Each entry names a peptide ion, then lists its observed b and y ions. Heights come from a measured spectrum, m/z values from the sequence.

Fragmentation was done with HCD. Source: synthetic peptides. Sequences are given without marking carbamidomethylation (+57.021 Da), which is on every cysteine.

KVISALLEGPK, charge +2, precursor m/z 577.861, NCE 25
228.171 25 b2
244.166 3 y2
301.187 17 y3
341.255 16 b3
428.287 4 b4
430.230 4 y4
464.279 2 y9^2+
499.324 5 b5
543.314 5 y5
612.408 3 b6
656.398 9 y6
725.492 2 b7
727.435 11 y7
814.467 44 y8
854.535 7 b8
911.556 2 b9
927.551 100 y9
1026.619 45 y10

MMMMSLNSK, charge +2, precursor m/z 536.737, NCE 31
147.113 3 y1
234.145 7 y2
263.088 50 b2
348.188 15 y3
394.129 11 b3
405.696 3 y7^2+
461.272 8 y4
548.304 33 y5
679.344 47 y6
810.385 100 y7
941.425 30 y8

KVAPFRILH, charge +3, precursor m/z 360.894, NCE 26
156.077 34 y1
228.171 1 b2
269.161 3 y2
350.219 2 b6^2+
382.245 2 y3
391.737 100 y6^2+
427.256 80 y7^2+
463.303 4 b8^2+
476.790 36 y8^2+
538.346 2 y4
685.414 6 y5
699.430 4 b6
782.467 24 y6
853.504 2 y7

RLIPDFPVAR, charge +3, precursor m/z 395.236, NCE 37
175.119 29 y1
221.642 15 y4^2+
246.156 16 y2
270.192 10 b2
345.224 35 y3
383.277 33 b3
442.277 71 y4
480.329 1 b4
589.346 8 y5
595.356 100 b5
704.373 3 y6
742.425 2 b6

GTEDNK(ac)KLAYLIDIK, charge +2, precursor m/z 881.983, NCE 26
147.113 33 y1
260.197 100 y2
375.224 56 y3
488.308 21 y4
581.791 19 b10^2+
601.392 32 y5
638.333 28 b11^2+
680.914 33 y11^2+
687.294 22 b6
738.427 30 y12^2+
752.388 48 b13^2+
764.455 29 y6
802.948 27 y13^2+
815.389 7 b7
835.492 42 y7
928.473 30 b8
948.576 50 y8
999.511 35 b9
1076.671 38 y9
1162.574 29 b10
1246.777 9 y10
1275.658 34 b11
1388.742 25 b12
1503.769 80 b13
1616.853 8 b14

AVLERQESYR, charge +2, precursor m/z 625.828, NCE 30
171.113 49 b2
175.119 84 y1
284.197 11 b3
338.182 7 y2
419.712 100 y6^2+
425.214 75 y3
484.233 4 y7^2+
540.775 23 y8^2+
554.257 14 y4
569.341 20 b5
590.309 4 y9^2+
682.315 31 y5
697.399 6 b6
826.442 68 b7
913.474 31 b8
1076.537 50 b9

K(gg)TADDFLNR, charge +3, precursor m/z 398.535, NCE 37
175.119 57 y1
201.627 1 y3^2+
289.162 75 y2
344.193 14 b2
402.246 100 y3
415.230 8 b3
530.257 5 b4
549.314 31 y4
645.284 11 b5
664.341 12 y5
779.368 9 y6
792.352 2 b6
850.405 2 y7

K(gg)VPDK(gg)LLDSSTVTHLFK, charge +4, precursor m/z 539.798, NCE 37
147.113 33 y1
204.136 12 y3^2+
272.666 3 y4^2+
294.181 38 y2
323.190 12 y5^2+
342.214 76 b2
372.724 6 y6^2+
407.265 34 y3
423.248 11 y7^2+
466.764 20 y8^2+
510.280 20 y9^2+
544.324 37 y4
554.293 7 b4
567.793 20 y10^2+
569.317 14 b8^2+
624.335 14 y11^2+
645.372 100 y5
680.877 4 y12^2+
744.440 55 y6
796.431 24 b5
845.488 48 y7
909.515 7 b6
932.520 38 y8
1019.552 35 y9
1134.579 32 y10
1247.663 6 y11

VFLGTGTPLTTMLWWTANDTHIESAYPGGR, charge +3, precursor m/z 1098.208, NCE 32
175.119 7 y1
232.140 2 y2
247.144 85 b2
289.162 5 y3
360.228 7 b3
386.215 100 y4
417.250 6 b4
518.297 3 b5
543.770 5 y10^2+
549.278 29 y5
575.319 3 b6
594.294 5 y11^2+
620.315 12 y6
676.366 3 b7
707.347 34 y7
708.829 4 y13^2+
744.347 5 y14^2+
794.871 10 y15^2+
836.390 41 y8
887.911 12 y16^2+
949.474 21 y9
980.950 10 y17^2+
1037.493 6 y18^2+
1086.533 16 y10
1103.013 2 y19^2+
1153.537 3 y20^2+
1187.580 28 y11
1204.060 4 y21^2+
1219.639 1 b12
1260.602 1 y22^2+
1302.607 9 y12
1309.129 8 y23^2+
1388.163 2 y25^2+
1416.650 14 y13
1467.198 2 y27^2+
1487.687 18 y14
1588.735 29 y15
1774.814 21 y16
1960.894 11 y17

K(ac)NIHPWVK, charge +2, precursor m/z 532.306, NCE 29
147.113 37 y1
246.181 18 y2
285.156 40 b2
398.240 26 b3
409.719 11 b6^2+
432.261 12 y3
447.253 3 y7^2+
459.253 3 b7^2+
529.313 100 y4
535.299 53 b4
632.352 3 b5
666.372 21 y5
779.456 23 y6
818.431 20 b6
893.499 19 y7
917.499 31 b7